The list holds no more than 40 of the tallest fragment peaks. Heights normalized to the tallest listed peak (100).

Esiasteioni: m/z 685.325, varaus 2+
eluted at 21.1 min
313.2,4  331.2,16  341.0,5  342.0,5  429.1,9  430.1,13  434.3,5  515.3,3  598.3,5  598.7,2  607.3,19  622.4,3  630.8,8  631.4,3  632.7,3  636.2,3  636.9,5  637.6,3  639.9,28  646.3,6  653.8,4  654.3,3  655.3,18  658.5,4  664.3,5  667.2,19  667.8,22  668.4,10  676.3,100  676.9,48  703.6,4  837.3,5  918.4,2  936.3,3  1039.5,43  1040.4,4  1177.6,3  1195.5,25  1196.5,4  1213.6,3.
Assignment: [TMTpro]-ENC[Carbamidomethyl]ESDRR
ID confidence: 0.99
PTMs: a TMTpro tag on the N-terminus and carbamidomethylation on C3
Elemental formula: C46[13C]7H89N17[15N]2O21S
Explained intensity: 47%
Bonds covered: 4 of 7
Protein: Transcriptional regulator, MarR family (KY5_5522c, A0A291QFG2)
Taxon: Streptomyces formicae
Precursor neutral mass: 1368.635 Da
Fragment assignments: 313.2 is y(2)-H2O+; 331.2 is y(2)+; 434.3 is b(1)+; 515.3 is y(4)-H2O+; 598.3 is b(7)++; 676.3 is p-H2O++; 837.3 is b(4)+; 918.4 is y(7)-H2O+; 936.3 is y(7)+; 1039.5 is b(6)+; 1040.4 is b(6)+ iso1; 1177.6 is b(7)-H2O+; 1195.5 is b(7)+; 1196.5 is b(7)+ iso1

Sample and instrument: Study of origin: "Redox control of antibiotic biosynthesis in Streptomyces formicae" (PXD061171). Sample: Streptomyces formicae. Conditions of this sample: material: whole-cell biomass; medium: SFM agar; time: 5 days growth. Enzyme used for proteolysis: trypsin. Acquisition: CID on Orbitrap Eclipse. Fragment tolerance: 0.5 m/z.